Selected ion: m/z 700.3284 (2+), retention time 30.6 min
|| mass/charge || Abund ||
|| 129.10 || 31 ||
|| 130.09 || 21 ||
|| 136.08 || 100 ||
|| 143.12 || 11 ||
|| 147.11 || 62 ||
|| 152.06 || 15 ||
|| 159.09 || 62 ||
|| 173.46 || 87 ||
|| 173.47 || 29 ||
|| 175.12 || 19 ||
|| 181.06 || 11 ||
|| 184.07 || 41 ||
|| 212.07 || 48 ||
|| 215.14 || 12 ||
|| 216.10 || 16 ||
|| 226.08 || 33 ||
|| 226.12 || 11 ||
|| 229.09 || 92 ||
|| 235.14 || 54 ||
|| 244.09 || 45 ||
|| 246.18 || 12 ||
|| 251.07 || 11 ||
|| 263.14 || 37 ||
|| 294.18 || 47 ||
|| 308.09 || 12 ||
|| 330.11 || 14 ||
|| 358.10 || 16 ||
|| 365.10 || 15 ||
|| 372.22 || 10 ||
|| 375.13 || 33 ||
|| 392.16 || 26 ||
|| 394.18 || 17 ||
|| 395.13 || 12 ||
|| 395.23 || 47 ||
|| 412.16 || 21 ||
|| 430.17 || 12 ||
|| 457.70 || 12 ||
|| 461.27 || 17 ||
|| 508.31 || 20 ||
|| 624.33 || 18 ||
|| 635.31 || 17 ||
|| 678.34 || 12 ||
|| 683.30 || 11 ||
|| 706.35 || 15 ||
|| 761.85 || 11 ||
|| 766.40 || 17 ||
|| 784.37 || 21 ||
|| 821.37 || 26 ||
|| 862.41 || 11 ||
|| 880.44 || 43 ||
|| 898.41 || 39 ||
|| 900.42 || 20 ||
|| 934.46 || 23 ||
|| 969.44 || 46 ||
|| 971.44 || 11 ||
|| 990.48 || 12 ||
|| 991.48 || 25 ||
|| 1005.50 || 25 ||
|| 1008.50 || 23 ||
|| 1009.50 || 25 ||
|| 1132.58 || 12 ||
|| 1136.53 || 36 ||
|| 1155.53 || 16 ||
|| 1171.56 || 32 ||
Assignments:
mz,ion
147.11,y1
294.18,y2
395.23,y3
508.31,y4
766.40,y6
880.44,y7
1008.50,y8
1171.56,y9
229.09,b2
392.16,b3
129.10,y1-H2O
130.09,y1-NH3
990.48,y8-H2O
991.48,y8-NH3
212.07,b2-NH3
375.13,b3-NH3
136.08,imm. Y
1009.50,y8 iso1
Suggested sequence: NNYQNEELTFK
Conf.: low
Competing matches: NNYQNEEITFK (low)
Leucine and isoleucine cannot be told apart here.
Precursor neutral mass: 1398.642 Da

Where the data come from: The proteins had been digested by trypsin. Acquired on Orbitrap Fusion with HCD.